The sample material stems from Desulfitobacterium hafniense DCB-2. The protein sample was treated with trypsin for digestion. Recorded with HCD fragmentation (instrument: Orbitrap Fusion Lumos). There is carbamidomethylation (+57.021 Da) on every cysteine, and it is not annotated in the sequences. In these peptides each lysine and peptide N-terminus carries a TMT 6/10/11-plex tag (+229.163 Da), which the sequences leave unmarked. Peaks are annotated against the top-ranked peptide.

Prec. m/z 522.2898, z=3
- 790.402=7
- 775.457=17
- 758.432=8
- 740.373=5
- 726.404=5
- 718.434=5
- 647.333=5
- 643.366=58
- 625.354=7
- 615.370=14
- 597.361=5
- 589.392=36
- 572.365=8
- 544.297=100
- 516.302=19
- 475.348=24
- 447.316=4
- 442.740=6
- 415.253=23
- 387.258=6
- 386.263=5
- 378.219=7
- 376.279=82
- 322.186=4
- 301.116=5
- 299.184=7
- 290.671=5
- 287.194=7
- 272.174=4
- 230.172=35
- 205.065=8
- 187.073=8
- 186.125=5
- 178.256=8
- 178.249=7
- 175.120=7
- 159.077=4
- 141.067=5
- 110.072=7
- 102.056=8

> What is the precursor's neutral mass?
That works out to 1563.848 Da: (m/z − 1.00728) × 3.

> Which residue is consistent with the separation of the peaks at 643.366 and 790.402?
Gap 147.036: methionine (M) with oxidation, residue mass 147.035.

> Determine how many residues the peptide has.
Residue count: 10.

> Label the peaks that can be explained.
y_1 +K = 376.279, y_2 +V = 475.348, y_3 +N = 589.392, y_4 +E = 718.434, y_5 +G = 775.457, b_1 +G = 287.194, b_2 +Q = 415.253, b_3 +E = 544.297, b_4 +V = 643.366, b_5 +M[Oxidation] = 790.402, y_3-NH3 = 572.365, y_5-NH3 = 758.432, b_4-H2O = 625.354, b_5-CH4SO = 726.404, a_2 = 387.258, a_3 = 516.302, a_4 = 615.370, internal-GE-CO = 159.077, internal-GE = 187.073, internal-M[Oxidation]G = 205.065, internal-GEN = 301.116, imm E = 102.056, whole tag = 230.172

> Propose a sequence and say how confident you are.
GQEVM[Oxidation]GENVK (0.99)